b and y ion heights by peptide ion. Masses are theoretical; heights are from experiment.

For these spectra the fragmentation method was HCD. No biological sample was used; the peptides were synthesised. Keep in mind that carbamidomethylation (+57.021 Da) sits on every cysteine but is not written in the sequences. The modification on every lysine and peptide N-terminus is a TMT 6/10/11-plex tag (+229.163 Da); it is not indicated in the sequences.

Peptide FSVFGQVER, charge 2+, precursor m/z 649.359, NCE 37
-----
175.1190 (999) (y1)
304.1616 (70) (y2)
377.2386 (220) (b1)
403.2299 (50) (y3)
464.2707 (280) (b2)
531.2885 (40) (y4)
563.3391 (480) (b3)
588.3100 (140) (y5)
710.4075 (390) (b4)
735.3784 (230) (y6)
767.4290 (300) (b5)
834.4468 (140) (y7)
895.4875 (639) (b6)
921.4789 (519) (y8)
994.5559 (180) (b7)
1123.5985 (290) (b8)
-----

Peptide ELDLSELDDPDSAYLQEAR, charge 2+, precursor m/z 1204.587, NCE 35
-----
175.1190 (90) (y1)
246.1561 (140) (y2)
359.2128 (270) (b1)
375.1987 (20) (y3)
472.2969 (120) (b2)
503.2572 (30) (y4)
587.3238 (649) (b3)
616.3413 (40) (y5)
700.4079 (170) (b4)
779.4046 (30) (y6)
787.4399 (130) (b5)
850.4418 (30) (y7)
916.4825 (190) (b6)
937.4738 (450) (y8)
1029.5665 (70) (b7)
1052.5007 (20) (y9)
1144.5935 (190) (b8)
1149.5535 (999) (y10)
1259.6205 (430) (b9)
1264.5804 (150) (y11)
1379.6074 (40) (y12)
1471.7002 (50) (b11)
1492.6914 (50) (y13)
1621.7340 (20) (y14)
1629.7693 (10) (b13)
1708.7660 (40) (y15)
1792.8326 (10) (b14)
1821.8501 (50) (y16)
1936.8771 (10) (y17)
-----

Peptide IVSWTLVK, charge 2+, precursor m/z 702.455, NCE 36
-----
343.2543 (999) (b1)
376.2757 (789) (y1)
442.3227 (519) (b2)
475.3441 (390) (y2)
529.3547 (420) (b3)
588.4282 (310) (y3)
689.4759 (410) (y4)
715.4340 (180) (b4)
816.4817 (340) (b5)
875.5552 (220) (y5)
929.5658 (250) (b6)
962.5872 (450) (y6)
1028.6342 (200) (b7)
1061.6556 (420) (y7)
-----

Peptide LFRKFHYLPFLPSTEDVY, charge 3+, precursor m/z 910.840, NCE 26
-----
182.0812 (120) (y1)
281.1496 (120) (y2)
644.4081 (40) (b6^2+)
725.9398 (120) (b7^2+)
782.4819 (480) (b8^2+)
810.3516 (280) (y7)
904.5424 (320) (b10^2+)
961.0845 (999) (b11^2+)
1053.1268 (40) (b13^2+)
1168.1720 (80) (b15^2+)
1225.6854 (400) (b16^2+)
-----

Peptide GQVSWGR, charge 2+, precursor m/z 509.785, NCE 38
-----
175.1190 (856) (y1)
232.1404 (143) (y2)
287.1917 (214) (b1)
415.2502 (642) (b2)
418.2197 (71) (y3)
505.2518 (214) (y4)
514.3187 (642) (b3)
601.3507 (999) (b4)
604.3202 (143) (y5)
732.3787 (71) (y6)
787.4300 (285) (b5)
844.4515 (285) (b6)
-----

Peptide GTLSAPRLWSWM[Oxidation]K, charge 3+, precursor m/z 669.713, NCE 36
-----
287.1917 (187) (b1)
355.1989 (62) (y3^2+)
376.2757 (593) (y1)
388.2393 (219) (b2)
456.7769 (593) (b7^2+)
501.3234 (250) (b3)
513.3189 (125) (b8^2+)
523.3112 (187) (y2)
588.3555 (468) (b4)
606.3585 (94) (b9^2+)
649.8746 (187) (b10^2+)
659.3926 (999) (b5)
674.8735 (62) (y8^2+)
709.3904 (125) (y3)
710.3921 (62) (y9^2+)
742.9142 (156) (b11^2+)
753.9081 (62) (y10^2+)
796.4225 (219) (y4)
810.4501 (62) (y11^2+)
816.4319 (62) (b12^2+)
912.5464 (62) (b7)
982.5018 (94) (y5)
1298.7418 (94) (b10)
-----